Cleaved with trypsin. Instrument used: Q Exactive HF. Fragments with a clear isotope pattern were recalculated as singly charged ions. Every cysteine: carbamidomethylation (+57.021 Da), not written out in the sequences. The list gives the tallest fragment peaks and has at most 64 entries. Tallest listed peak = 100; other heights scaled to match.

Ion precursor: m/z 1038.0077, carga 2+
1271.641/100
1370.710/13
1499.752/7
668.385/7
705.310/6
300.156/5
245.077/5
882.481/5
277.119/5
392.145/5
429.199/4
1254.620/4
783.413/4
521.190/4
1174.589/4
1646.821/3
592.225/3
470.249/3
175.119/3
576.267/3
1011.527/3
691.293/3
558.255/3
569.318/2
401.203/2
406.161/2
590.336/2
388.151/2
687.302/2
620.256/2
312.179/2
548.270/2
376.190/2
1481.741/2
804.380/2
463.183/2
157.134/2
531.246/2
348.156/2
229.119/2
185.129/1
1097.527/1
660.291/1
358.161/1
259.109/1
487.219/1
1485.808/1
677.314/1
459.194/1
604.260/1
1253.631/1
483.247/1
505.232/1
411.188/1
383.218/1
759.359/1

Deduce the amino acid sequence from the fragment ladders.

Precursor (2+) at m/z 1038.0077: neutral mass 2074.001 Da.

y ions read from the C-terminal end; the starting point is water plus a proton (19.018):
y1 175.119: +156.101 = R
y2 312.179: +137.060 = H
y3 383.218: +71.039 = A
y4 470.249: +87.031 = S
y5 569.318: +99.069 = V
y6 668.385: +99.067 = V
y7 783.413: +115.028 = D
y8 882.481: +99.068 = V
y9 1011.527: +129.046 = E
y10 1174.589: +163.062 = Y
y11 1271.641: +97.052 = P
y12 1370.710: +99.069 = V
y13 1499.752: +129.042 = E
y14 1646.821: +147.069 = F
From the final y ion to the whole peptide (MH+): 428.19 = a stretch that the mass alone does not identify

b ladder as read from the N-terminus, with a proton (1.007) as the base:
b2 185.129: +184.122 = a gap that may be A + L/I (this step gives no order)
b3 300.156: +115.027 = D
b4 429.199: +129.043 = E
b5 576.267: +147.068 = F
b6 705.310: +129.043 = E
b7 804.380: +99.070 = V

Together the steps give (184.122 Da)DEFEVPYEVDVVSAHR, with each open stretch written as its mass.

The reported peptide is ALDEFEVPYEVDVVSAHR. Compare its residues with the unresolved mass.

The gap of 184.122 is AL, calculated 184.121.
Peptide mass: 2074.001 Da (calculated).

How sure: 0.99
Peaks accounted for: {"y1 +R": 175.12, "y2 +H": 312.18, "y3 +A": 383.22, "y4 +S": 470.25, "y5 +V": 569.32, "y6 +V": 668.39, "y7 +D": 783.41, "y8 +V": 882.48, "y9 +E": 1011.53, "y10 +Y": 1174.59, "y11 +P": 1271.64, "y12 +V": 1370.71, "y13 +E": 1499.75, "y14 +F": 1646.82, "b2 +AL": 185.13, "b3 +D": 300.16, "b4 +E": 429.20, "b5 +F": 576.27, "b6 +E": 705.31, "b7 +V": 804.38, "y11-H2O": 1253.63, "y11-NH3": 1254.62, "y13-H2O": 1481.74, "b4-H2O": 411.19, "b5-H2O": 558.26, "b6-H2O": 687.30, "a2": 157.13, "a4": 401.20, "a5": 548.27, "a6": 677.31, "int LD": 229.12, "int DE": 245.08, "int EF-H2O": 259.11, "int EF": 277.12, "int LDE": 358.16, "int FEV": 376.19, "int EFE-H2O": 388.15, "int DEF": 392.15, "int EFE": 406.16, "int LDEF": 505.23, "int DEFE": 521.19, "int PYEVD": 604.26}